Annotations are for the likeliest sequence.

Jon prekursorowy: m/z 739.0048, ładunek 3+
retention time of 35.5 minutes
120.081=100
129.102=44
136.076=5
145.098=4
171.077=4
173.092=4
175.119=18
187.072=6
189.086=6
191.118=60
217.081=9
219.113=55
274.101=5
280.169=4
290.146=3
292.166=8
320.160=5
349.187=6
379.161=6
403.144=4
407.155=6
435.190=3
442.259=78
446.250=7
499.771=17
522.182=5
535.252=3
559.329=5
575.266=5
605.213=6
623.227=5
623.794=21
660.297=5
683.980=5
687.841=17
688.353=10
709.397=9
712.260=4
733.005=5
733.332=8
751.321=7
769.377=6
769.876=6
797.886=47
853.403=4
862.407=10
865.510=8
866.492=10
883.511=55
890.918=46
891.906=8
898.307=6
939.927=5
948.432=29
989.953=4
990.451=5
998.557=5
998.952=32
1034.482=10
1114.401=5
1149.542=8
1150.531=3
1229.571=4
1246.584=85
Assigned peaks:
  120.081 immonium F
  136.076 immonium Y
  145.098 int(AT-CO)
  173.092 int(AT)
  175.119 y1
  187.072 int(GE)
  189.086 int(TD-CO)
  191.118 a2
  217.081 int(TD)
  219.113 b2
  274.101 int(TDG)
  280.169 y4++
  290.146 y2
  292.166 a3
  320.160 b3
  349.187 int(GYK)
  403.144 int(TDGE)
  407.155 int(GEGY)
  435.190 b4
  442.259 y7++
  446.250 y3
  499.771 y8++
  559.329 y4
  575.266 y9++
  623.794 y10++
  687.841 y11++
  709.397 int(PQVIRD)
  733.005 precursor-H2O+++
  733.332 precursor-NH3+++
  769.377 y12++
  769.876 y12++ isotope
  797.886 y13++
  853.403 y14-H2O++
  862.407 y14++
  866.492 y7-NH3
  883.511 y7
  890.918 y15++
  939.927 y16-NH3++
  948.432 y16++
  989.953 y17-H2O++
  990.451 y17-NH3++
  998.952 y17++
  1034.482 y18++
  1149.542 y9
  1246.584 y10
Plausible peptides:
1) FATDGEGYKPC[+47.9847]DPQVIRDR, probability 90%
Precursor error: -3.9 ppm; Backbone bonds with an ion: 16 of 18; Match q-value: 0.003; Neutral mass: 2213.993 Da

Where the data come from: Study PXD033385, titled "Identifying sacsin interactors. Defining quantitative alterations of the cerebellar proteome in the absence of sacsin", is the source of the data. The study covers Homo sapiens and Mus musculus. Conditions of this sample: strain: C57BL/6; material: cerebellum; genotype: Sacs knockout; extract: whole tissue lysate (8 M urea); method: Orbitrap Exploris 480. Proteins were subjected to digestion with trypsin. The fragments were produced by HCD.